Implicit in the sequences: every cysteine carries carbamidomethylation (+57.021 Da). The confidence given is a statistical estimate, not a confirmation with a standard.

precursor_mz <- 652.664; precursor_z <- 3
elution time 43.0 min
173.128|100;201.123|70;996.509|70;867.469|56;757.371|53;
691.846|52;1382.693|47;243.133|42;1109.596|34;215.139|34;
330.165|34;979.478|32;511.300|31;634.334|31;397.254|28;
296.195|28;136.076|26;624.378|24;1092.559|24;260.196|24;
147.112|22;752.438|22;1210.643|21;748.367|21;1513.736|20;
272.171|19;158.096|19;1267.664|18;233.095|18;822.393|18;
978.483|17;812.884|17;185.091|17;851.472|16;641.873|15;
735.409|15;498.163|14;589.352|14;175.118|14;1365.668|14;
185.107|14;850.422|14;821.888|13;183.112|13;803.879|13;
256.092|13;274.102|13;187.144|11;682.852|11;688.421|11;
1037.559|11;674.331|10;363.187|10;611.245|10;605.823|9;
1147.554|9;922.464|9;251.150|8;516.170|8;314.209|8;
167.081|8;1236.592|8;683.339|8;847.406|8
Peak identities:
147.112	y1
173.128	a2
183.112	b2-H2O
187.144	internal TL-CO
201.123	b2
215.139	internal TL
243.133	internal IE
251.150	internal HL
256.092	internal N[Deamidated]GT-H2O
260.196	y2
274.102	internal N[Deamidated]GT
296.195	b3-H2O
314.209	b3
330.165	internal SIE
397.254	y3
511.300	y4
605.823	y10 2+
624.378	y5
634.334	y11 2+
682.852	y12-H2O 2+
683.339	y12-NH3 2+
691.846	y12 2+
735.409	y6-NH3
748.367	y13-H2O 2+
752.438	y6
757.371	y13 2+
812.884	y14-H2O 2+
821.888	y14 2+
822.393	y14 2+ M+1
867.469	y7
978.483	y8-H2O
979.478	y8-NH3
996.509	y8
1092.559	y9-NH3
1109.596	y9
1210.643	y10
1267.664	y11
1365.668	y12-NH3
1382.693	y12
1513.736	y13
Peptide: ISIEMN[Deamidated]GTLEDQLNHLK [0.99]
PTMs: deamidation on N6
Chemical formula: C83H138N22O30S
Calculated mass: 1954.9670 Da
Explained intensity: 78%
Backbone bonds with an ion: 15 of 16
Protein: Actinin alpha 4 (ACTN4, A0A8C0N6D7)
Location: 675-691
Protein's organism: Canis lupus
Precursor neutral mass: 1954.970 Da

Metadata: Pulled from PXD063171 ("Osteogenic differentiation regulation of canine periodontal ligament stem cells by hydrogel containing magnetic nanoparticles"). The sample was prepared from Canis lupus lupus. Conditions of this sample: material: periodontal ligament stem cells. Digested with trypsin. Acquisition was done on Q Exactive.